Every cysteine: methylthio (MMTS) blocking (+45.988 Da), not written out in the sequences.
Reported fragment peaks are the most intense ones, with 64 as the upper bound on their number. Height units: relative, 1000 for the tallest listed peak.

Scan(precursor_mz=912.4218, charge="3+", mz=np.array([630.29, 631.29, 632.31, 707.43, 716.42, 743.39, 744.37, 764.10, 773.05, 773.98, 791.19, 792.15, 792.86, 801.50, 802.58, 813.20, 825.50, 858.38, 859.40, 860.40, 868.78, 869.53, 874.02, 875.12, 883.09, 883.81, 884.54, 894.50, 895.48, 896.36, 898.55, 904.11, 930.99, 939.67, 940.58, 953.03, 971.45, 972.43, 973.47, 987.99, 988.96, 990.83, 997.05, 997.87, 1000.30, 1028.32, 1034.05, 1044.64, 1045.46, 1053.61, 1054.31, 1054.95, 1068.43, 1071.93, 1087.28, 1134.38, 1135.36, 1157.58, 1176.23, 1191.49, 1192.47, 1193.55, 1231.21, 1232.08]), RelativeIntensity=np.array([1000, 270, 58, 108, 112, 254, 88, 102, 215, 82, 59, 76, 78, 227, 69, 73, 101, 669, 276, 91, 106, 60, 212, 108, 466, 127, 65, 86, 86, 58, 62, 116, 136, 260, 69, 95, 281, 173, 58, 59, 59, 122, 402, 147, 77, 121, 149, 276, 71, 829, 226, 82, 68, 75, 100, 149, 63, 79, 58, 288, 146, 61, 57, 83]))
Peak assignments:
y6	630.29
y7 +L	743.39
y8 +D	858.38
y9 +L	971.45
y10 +Y	1134.38
y11 +G	1191.49
y22^2	1157.58
b13^2	716.42
b14^2 +L	773.05
b15^2 +G	801.50
b16^2 +Y	883.09
b17^2 +L	939.67
b18^2 +D	997.05
b19^2 +L	1053.61
b13-18^2	707.43
b16-18^2	874.02
y6+i	631.29
y7+i	744.37
y8+i	859.40
y9+i	972.43
y10+i	1135.36
y11+i	1192.47
Shortlist:
* EYEADERGPPSEALGYLDLPSGDVR (prob. 90%)
Formula: C118H179N31O44 | Share of listed intensity explained: 63% | Bond coverage: 8 of 24 | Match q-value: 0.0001 | Protein's organism: Bemisia tabaci | Observed mass: 2734.244 Da | Order taken from the database: E1-E3, A4-A13, P20-R25

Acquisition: The sample was taken from Bemisia tabaci. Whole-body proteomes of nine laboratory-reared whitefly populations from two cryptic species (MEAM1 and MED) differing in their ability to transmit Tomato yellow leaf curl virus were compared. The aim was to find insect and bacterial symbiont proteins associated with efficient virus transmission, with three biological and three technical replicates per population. The sample: material: whole adult insects; medium: cotton seedlings. Peptides were generated by digestion with trypsin. Data were collected on LTQ Orbitrap Velos. MS2 resolution: low (0.5 m/z tolerance).